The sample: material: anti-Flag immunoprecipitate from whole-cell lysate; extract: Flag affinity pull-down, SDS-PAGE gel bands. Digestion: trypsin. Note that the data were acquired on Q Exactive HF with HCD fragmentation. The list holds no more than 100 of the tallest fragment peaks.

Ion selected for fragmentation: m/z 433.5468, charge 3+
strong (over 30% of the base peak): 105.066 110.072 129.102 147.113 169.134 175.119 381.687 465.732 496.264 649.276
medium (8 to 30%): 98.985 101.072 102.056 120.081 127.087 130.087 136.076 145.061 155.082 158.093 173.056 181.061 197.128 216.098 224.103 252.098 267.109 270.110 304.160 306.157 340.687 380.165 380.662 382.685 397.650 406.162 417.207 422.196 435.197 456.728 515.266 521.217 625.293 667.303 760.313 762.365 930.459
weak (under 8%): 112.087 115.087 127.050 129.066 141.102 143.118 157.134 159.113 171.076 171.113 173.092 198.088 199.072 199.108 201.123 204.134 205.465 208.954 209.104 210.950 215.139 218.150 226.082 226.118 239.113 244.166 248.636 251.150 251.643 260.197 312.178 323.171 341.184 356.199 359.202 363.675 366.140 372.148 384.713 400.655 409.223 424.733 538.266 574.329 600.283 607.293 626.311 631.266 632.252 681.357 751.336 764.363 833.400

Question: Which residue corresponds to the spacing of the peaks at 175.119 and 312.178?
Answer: They sit 137.059 apart, and that matches histidine (H) (residue mass 137.059).

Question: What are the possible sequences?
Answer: {"DGPVPAHEPSHR": "very strong, 99%"}

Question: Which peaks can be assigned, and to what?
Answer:
102.056  Imm-E
110.072  Imm-H
112.087  Imm-R-NH3
145.061  a2
158.093  y1-NH3
173.056  b2
175.119  y1
248.636  y4^2+
252.098  b3-H2O
270.110  b3
306.157  internal PAH
312.178  y2
381.687  y6^2+
417.207  y7^2+
435.197  internal PAHE
456.728  y8-H2O^2+
465.732  y8^2+
496.264  y4
515.266  y9^2+
607.293  y5-H2O
762.365  y6
833.400  y7
930.459  y8